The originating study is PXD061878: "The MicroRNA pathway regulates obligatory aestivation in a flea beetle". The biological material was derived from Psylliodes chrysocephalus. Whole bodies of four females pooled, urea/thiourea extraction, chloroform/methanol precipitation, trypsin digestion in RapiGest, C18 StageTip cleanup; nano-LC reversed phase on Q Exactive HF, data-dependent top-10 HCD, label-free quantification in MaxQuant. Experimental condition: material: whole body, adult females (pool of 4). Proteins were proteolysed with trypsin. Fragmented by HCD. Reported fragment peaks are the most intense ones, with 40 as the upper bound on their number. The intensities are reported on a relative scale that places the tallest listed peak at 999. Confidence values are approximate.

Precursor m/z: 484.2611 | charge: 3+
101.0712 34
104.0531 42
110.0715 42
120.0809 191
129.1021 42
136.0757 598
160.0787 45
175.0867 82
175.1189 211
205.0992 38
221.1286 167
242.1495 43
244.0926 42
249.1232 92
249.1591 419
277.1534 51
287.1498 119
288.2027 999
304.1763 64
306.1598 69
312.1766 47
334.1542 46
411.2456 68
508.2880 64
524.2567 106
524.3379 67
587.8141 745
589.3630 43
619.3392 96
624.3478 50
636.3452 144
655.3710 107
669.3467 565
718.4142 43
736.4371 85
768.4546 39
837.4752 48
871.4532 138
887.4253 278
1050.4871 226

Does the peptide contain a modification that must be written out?
No, nothing to report.

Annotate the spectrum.
y1+ +R (175.12); y2+ +L (288.20); y7+ (871.45); y9++ +FR (587.81); y10++ +Y (669.35); b2+ +LY (277.15); a2+ (249.16); FR internal (304.18); imm. F (120.08); imm. Y (136.08)

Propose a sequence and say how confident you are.
LYFRPLEEDLR
ID confidence: 99%
Alternative assignments: none

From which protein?
Annexin (PSYICH_LOCUS1839, A0A9P0G8K2), residues 297 to 307.

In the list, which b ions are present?
b2.

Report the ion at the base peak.
It is y2+ at m/z 288.2027: the last 2 residues (LR), charge 1+.

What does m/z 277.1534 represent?
At m/z 277.1534 the ion is b2+, which denotes the first 2 residues (LY), charge 1+.